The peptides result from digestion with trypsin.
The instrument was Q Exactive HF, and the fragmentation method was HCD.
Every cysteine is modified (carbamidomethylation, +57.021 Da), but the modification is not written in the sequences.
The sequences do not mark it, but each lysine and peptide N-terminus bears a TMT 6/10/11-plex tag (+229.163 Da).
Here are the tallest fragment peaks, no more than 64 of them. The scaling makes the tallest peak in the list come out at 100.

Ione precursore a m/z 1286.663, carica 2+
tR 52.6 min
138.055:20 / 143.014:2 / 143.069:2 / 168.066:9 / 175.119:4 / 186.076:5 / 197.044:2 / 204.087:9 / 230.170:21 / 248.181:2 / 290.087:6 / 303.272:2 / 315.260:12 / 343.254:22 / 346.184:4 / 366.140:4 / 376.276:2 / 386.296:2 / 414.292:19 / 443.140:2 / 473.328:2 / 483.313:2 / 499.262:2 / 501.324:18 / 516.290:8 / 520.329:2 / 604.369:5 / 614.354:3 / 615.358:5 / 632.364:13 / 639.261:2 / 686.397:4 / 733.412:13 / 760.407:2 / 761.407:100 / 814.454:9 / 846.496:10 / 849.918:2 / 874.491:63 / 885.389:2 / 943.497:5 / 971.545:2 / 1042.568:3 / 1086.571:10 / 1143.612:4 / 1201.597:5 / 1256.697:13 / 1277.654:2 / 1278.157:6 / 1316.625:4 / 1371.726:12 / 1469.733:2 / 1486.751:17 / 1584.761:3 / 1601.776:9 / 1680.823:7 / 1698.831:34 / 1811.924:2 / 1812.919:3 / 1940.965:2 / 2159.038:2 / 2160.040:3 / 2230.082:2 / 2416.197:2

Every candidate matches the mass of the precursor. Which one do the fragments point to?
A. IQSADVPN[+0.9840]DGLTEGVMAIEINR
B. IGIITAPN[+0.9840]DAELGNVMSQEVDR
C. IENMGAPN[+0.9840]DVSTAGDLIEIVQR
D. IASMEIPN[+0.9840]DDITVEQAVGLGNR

Answer: D, IASMEIPN[+0.9840]DDITVEQAVGLGNR.

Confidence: 0.99
Annotation:
| m/z | ion |
|---|---|
| 175.119 | y1 |
| 230.170 | cleaved tag |
| 315.260 | a1 |
| 343.254 | b1 |
| 346.184 | y3 |
| 386.296 | a2 |
| 414.292 | b2 |
| 443.140 | int. PN[+0.9840]DD |
| 473.328 | a3 |
| 483.313 | b3-H2O |
| 499.262 | y5-NH3 |
| 501.324 | b3 |
| 516.290 | y5 |
| 604.369 | a4 |
| 614.354 | b4-H2O |
| 615.358 | y6 |
| 632.364 | b4 |
| 686.397 | y7 |
| 733.412 | a5 |
| 761.407 | b5 |
| 814.454 | y8 |
| 846.496 | a6 |
| 849.918 | y16++ |
| 874.491 | b6 |
| 943.497 | y9 |
| 971.545 | b7 |
| 1042.568 | y10 |
| 1086.571 | b8 |
| 1143.612 | y11 |
| 1201.597 | b9 |
| 1256.697 | y12 |
| 1277.654 | parent-H2O++ |
| 1278.157 | parent-NH3++ |
| 1316.625 | b10 |
| 1371.726 | y13 |
| 1469.733 | y14-NH3 |
| 1486.751 | y14 |
| 1584.761 | y15-NH3 |
| 1601.776 | y15 |
| 1680.823 | y16-H2O |
| 1698.831 | y16 |
| 1811.924 | y17 |
| 1812.919 | y17 isotope |
| 1940.965 | y18 |
| 2159.038 | y20 |
| 2160.040 | y20 isotope |
| 2230.082 | y21 |